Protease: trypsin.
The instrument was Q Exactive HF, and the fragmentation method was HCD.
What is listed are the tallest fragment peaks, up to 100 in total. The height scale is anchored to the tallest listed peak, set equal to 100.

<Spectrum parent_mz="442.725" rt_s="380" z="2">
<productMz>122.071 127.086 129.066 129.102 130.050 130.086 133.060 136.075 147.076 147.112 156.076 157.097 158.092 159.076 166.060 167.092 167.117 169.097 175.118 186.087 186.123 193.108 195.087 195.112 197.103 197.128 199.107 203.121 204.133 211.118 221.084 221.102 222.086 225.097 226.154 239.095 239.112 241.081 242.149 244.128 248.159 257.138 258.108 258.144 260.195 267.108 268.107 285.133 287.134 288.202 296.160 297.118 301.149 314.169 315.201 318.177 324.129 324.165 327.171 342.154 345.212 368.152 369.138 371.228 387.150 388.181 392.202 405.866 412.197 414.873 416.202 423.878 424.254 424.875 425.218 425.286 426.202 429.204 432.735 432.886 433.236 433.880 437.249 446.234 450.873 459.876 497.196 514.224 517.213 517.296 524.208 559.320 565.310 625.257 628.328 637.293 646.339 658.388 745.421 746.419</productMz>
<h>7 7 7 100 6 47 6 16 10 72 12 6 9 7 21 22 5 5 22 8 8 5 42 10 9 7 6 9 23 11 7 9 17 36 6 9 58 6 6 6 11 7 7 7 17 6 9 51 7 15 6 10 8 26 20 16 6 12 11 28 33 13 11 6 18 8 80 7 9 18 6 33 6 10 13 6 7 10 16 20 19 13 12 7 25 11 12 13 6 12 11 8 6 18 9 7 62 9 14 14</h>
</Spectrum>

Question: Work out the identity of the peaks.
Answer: 129.102 [y1-18] | 392.202 [y6^2] | 147.112 [y1] | 646.339 [y5] | 239.112 [b2] | 130.086 [y1-17] | 625.257 [b5] | 387.150 [EEQ internal] | 260.195 [y2] | 368.152 [b3] | 517.296 [y4] | 497.196 [b4] | 211.118 [a2] | 369.138 [EEQ-18 internal] | 524.208 [HEEQ internal] | 628.328 [y5-18] | 221.102 [b2-18] | 371.228 [y3-17]

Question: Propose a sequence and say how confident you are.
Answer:
  THEEQLK (prob. 0.99)

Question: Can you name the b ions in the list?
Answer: b2, b3, b4 and b5.